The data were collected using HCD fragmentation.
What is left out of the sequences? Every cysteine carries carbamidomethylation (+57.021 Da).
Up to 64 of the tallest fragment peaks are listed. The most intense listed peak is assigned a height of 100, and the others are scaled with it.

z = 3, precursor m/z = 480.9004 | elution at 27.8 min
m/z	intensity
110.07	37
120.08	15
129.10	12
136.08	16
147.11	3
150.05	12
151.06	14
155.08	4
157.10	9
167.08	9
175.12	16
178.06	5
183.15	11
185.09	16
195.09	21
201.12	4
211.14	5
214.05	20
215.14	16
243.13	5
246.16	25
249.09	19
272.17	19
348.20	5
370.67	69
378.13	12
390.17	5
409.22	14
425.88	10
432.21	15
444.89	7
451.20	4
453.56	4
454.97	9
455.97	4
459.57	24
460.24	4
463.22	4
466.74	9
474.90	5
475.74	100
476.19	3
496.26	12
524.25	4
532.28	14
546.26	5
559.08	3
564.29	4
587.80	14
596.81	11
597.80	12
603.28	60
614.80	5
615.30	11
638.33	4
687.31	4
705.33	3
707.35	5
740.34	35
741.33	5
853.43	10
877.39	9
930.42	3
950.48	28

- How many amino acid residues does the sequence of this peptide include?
  It has 13 residues.

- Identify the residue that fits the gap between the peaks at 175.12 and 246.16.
  Taking the difference yields 71.04, in agreement with alanine (A), residue mass 71.04.

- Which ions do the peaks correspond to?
  175.12: y1 +R | 246.16: y2 +A | 546.26: y5 +NGE | 603.28: y6 +G | 740.34: y7 +H | 370.67: y7^2 | 853.43: y8 +I | 950.48: y9 +P | 475.74: y9^2 | 532.28: y10^2 +I | 596.81: y11^2 +E | 249.09: b2 +TM[+15.9949] | 378.13: b3 +E | 466.74: y9-H2O^2 | 587.80: y11-H2O^2 | 185.09: b2-CH4SO | 459.57: p-CH4SO^3 | 474.90: p-H2O^3 | 183.15: internal IP-CO | 195.09: internal HG | 211.14: internal IP | 215.14: internal EI-CO | 243.13: internal EI | 348.20: internal PIH | 390.17: internal M[+15.9949]EI | 110.07: imm(H)

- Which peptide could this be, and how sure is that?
    TM[+15.9949]EIPIHGNGEAR | 99%

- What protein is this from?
  Arfaptin-2 (ARFIP2, P53365), residues 11 to 23.

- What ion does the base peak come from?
  m/z: 475.74 | Ion: y9^2 | Description: the last 9 residues (PIHGNGEAR), charge 2+

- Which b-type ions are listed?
  b2 and b3.

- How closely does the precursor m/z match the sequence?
  Since the calculated m/z is 480.9015, the error works out to -2.3 ppm.